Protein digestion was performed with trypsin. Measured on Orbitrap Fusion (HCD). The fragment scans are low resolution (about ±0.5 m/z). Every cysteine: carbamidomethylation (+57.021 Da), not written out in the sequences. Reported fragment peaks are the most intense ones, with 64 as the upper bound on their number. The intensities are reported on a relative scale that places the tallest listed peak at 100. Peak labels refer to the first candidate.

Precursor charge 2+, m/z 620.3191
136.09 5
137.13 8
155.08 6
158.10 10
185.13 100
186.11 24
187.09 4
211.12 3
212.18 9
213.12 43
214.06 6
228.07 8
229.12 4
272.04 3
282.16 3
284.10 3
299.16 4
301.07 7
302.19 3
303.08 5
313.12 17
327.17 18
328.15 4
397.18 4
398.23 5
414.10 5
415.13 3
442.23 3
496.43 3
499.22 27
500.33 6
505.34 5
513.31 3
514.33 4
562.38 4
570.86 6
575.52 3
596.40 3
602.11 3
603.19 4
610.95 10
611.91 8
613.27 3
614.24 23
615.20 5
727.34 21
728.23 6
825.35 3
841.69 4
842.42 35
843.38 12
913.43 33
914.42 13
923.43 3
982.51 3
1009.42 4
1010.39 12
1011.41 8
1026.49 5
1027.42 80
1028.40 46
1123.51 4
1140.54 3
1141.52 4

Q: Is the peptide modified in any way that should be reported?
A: Yes. To be listed: a heavy SILAC label on K12.

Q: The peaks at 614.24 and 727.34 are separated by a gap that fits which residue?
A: The gap amounts to 113.10; the matching residue is leucine or isoleucine (L/I) at residue mass 113.08.

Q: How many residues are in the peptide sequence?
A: Its length is 12 residues.

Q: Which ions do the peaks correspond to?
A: 137.13 [y1-H2O], 155.08 [y1], 185.13 [a2], 212.18 [y2], 213.12 [b2], 299.16 [a3], 313.12 [y3], 327.17 [b3], 398.23 [b4], 442.23 [y4], 499.22 [y5], 500.33 [y5 13C], 513.31 [b5], 514.33 [y10^2], 570.86 [y11^2], 610.95 [precursor-H2O^2], 614.24 [y6], 615.20 [y6 13C], 727.34 [y7], 728.23 [y7 13C], 825.35 [y8-NH3], 842.42 [y8], 843.38 [y8 13C], 913.43 [y9], 914.42 [y9 13C], 1009.42 [y10-H2O], 1010.39 [y10-NH3 or b10-H2O], 1027.42 [y10], 1123.51 [y11-NH3], 1140.54 [y11]

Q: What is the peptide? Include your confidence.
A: {"VLNADLDGETGK(+8.01)": "99%"}

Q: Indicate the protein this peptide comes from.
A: eIF-2-alpha kinase activator GCN1 (GCN1, P33892), residues 2418 to 2429.